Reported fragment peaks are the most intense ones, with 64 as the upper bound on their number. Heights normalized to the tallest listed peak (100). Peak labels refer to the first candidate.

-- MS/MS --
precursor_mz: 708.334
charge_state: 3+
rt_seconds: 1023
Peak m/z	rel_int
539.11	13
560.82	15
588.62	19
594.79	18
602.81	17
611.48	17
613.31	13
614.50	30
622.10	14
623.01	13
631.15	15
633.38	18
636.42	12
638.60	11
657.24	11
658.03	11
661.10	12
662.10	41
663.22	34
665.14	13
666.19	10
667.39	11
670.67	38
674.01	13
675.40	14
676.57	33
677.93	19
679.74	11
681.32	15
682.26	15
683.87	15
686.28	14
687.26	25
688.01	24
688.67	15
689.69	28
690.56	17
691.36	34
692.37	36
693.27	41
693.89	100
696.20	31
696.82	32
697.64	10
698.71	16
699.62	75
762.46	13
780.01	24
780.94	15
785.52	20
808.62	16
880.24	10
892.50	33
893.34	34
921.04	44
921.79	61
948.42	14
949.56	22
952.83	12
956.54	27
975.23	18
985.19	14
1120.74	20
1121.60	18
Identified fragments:
588.62 b12++
661.10 y6
681.32 b14++
762.46 y7
780.01 y14++
808.62 y15++
921.04 y17++
948.42 y9
949.56 y18++
975.23 b20++
985.19 y19++
Possible peptides:
1. GPAGPQGPRGD[+57.0215]KGETGEQGDR: very weak
2. GPAGPQGPRGDK[+57.0215]GETGEQGDR: very weak
3. [+57.0215]-GPAGPQGPRGDKGETGEQGDR: very weak
4. GPAGPQGPRGDKGE[+57.0215]TGEQGDR: very weak
Too few site-determining ions to place the modification firmly.
Precursor neutral mass: 2121.980 Da

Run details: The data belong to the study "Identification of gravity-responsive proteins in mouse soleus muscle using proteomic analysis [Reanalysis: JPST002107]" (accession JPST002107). The sample originates from Mus musculus. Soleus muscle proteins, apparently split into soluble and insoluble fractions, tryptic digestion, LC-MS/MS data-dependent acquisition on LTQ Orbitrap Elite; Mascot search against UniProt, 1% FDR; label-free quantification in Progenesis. Enzymatic digestion was performed using trypsin. Acquired on LTQ Orbitrap Elite. Fragment tolerance: 0.5 m/z.